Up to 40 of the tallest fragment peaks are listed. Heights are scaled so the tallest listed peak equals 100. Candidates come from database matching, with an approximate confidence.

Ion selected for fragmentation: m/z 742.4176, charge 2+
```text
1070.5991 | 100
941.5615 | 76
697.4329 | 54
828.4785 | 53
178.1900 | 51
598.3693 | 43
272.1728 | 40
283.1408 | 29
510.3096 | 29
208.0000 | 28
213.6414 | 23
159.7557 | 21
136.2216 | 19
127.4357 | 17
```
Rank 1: GATALELMVLNVPR
Estimated probability: 90%
PTMs: none | Calculated monoisotopic mass: 1482.8228 Da | Precursor error: -1.5 ppm | Matched intensity: 68% | Bond coverage: 6 of 13 | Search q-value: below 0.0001 | Protein: Coagulation factor VII (F7, P08709) | Observed mass: 1482.821 Da
Annotated peaks: 272.1728 -> y2; 283.1408 -> b4-H2O; 598.3693 -> y5; 697.4329 -> y6; 828.4785 -> y7; 941.5615 -> y8; 1070.5991 -> y9

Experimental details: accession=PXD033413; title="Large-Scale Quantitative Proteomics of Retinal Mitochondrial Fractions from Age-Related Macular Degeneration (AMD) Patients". The sample derives from Homo sapiens. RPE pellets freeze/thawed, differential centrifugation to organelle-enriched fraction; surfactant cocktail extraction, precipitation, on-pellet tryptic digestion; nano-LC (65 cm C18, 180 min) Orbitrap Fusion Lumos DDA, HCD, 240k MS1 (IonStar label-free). Peptides were produced with trypsin as the protease. Which instrument? Orbitrap Fusion Lumos.